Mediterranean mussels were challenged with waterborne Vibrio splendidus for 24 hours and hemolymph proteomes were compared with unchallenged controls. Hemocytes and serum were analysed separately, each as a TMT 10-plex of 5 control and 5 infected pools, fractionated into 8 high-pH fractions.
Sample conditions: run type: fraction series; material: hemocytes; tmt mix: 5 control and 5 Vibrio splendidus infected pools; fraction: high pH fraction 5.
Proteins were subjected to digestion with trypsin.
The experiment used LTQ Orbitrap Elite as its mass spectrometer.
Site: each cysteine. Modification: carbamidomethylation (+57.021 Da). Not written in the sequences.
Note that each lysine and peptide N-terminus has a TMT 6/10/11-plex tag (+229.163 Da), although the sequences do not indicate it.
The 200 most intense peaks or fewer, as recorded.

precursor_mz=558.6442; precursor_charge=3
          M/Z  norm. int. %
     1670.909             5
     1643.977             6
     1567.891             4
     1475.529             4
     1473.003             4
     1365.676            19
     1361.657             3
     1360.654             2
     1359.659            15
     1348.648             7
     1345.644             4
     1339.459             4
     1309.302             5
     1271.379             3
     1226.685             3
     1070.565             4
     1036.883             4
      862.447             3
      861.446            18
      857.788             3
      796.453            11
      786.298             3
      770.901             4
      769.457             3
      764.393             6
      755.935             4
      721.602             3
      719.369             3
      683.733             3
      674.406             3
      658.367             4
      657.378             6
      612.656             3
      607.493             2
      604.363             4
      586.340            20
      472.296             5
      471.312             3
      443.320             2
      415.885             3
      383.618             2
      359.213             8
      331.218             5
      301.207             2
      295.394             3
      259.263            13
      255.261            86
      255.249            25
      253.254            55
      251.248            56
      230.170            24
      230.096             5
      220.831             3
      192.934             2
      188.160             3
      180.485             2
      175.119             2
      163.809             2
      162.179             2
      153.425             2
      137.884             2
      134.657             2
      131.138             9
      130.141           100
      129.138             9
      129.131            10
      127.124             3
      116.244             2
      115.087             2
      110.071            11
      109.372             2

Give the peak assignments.
- 604.363: y3
- 764.393: y4
- 861.446: y5
- 359.213: b1
- 472.296: b2
- 586.340: b3
- 657.378: b4
- 1070.565: b7
- 796.453: b5-17
- 331.218: a1
- 230.170: cleaved tag
- 127.124: reporter
- 129.131: reporter
- 129.138: reporter
- 130.141: reporter
- 131.138: reporter
- 862.447: y5 isotope

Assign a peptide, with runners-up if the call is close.
EINARPCNKN - high

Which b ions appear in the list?
b1, b2, b3, b4 and b7.

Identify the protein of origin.
RRM domain-containing protein (MGAL_10B057599, A0A8B6C968), residues 84 to 93.

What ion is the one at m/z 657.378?
m/z 657.378 is assigned as b4, that is, the first 4 residues (EINA), charge 1+.